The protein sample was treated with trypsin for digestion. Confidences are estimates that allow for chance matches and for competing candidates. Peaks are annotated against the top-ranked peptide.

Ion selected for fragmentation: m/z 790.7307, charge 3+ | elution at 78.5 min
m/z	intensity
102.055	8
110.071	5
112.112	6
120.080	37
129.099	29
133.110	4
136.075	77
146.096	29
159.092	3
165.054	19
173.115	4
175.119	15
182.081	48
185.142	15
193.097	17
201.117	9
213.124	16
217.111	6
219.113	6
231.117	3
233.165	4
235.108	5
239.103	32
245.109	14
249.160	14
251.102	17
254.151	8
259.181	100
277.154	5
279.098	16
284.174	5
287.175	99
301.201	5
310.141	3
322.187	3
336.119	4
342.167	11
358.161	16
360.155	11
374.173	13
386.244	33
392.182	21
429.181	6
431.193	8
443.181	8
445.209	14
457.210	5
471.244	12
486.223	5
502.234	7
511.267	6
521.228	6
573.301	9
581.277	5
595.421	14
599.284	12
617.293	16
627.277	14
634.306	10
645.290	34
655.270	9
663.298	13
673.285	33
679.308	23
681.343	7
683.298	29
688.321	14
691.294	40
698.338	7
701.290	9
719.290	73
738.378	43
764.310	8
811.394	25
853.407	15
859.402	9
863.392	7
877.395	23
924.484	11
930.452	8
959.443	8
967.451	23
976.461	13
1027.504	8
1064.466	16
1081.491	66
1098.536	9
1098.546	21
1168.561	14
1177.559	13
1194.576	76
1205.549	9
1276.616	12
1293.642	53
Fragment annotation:
y1 +Y: 182.08
y2 +G: 239.10
y3 +A: 310.14
y4 +F: 457.21
y6 +PE: 683.30
y7 +K: 811.39
y8 +L: 924.48
y10 +DE: 1168.56
b2 +IY: 277.15
b3 +D: 392.18
b5 +LE: 634.31
b7 +NE: 877.40
b8 +V: 976.46
b3-H2O: 374.17
b8-NH3: 959.44
a2: 249.16
int(DLE): 358.16
int(PEFA): 445.21
int(LIDE): 471.24
int(LENE): 486.22
int(YDLE): 521.23
E immonium: 102.06
F immonium: 120.08
Y immonium: 136.08
Best hit: IYDLENEVLIDELKPEFAGY
Probability: 99%
Modified residues: none; Precursor error: +1.0 ppm; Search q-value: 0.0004; Measured neutral mass: 2369.170 Da